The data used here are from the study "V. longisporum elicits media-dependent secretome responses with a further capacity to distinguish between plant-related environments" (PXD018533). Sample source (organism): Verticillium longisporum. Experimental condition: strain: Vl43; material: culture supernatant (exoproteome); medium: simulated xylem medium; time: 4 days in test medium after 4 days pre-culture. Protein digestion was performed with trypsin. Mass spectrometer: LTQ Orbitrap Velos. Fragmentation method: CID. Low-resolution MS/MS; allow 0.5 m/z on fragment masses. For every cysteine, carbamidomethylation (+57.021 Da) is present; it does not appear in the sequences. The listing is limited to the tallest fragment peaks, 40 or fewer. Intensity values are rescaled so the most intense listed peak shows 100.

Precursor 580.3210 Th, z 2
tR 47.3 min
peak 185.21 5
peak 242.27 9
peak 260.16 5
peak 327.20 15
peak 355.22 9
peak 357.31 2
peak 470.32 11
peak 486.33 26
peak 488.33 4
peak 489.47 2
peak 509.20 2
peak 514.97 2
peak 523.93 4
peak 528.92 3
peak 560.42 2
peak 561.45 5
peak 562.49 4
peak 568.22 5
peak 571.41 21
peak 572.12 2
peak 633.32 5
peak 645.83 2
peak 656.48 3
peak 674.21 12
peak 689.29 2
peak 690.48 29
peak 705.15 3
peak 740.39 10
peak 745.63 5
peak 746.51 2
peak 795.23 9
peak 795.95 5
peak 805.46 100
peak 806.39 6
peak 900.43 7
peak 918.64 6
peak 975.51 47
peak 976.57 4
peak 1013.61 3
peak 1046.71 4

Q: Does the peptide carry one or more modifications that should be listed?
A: No modification to report.

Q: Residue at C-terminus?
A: K, lysine.

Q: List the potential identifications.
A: LAGIDGFPELK
Probability: 99%
Also possible: n/a

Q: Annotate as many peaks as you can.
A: 260.16 y2; 486.33 y4; 633.32 y5; 690.48 y6; 805.46 y7; 918.64 y8; 975.51 y9; 488.33 y9++; 1046.71 y10; 523.93 y10++; 185.21 b2; 242.27 b3; 355.22 b4; 470.32 b5; 674.21 b7; 900.43 b9; 1013.61 b10; 509.20 b6-H2O; 656.48 b7-H2O; 327.20 a4; 571.41 parent-H2O++; 806.39 y7 isotope; 976.57 y9 isotope

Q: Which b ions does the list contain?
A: b2, b3, b4, b5, b7, b9 and b10.

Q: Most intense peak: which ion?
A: m/z 805.46 is y7: the last 7 residues (DGFPELK), charge 1+.

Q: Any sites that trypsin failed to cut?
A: No, none.

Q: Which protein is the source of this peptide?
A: Protein ecm33 like protein (HYQ45_005796, A0A8I2ZTG0), residues 305 to 315 (shared; other genes: 2).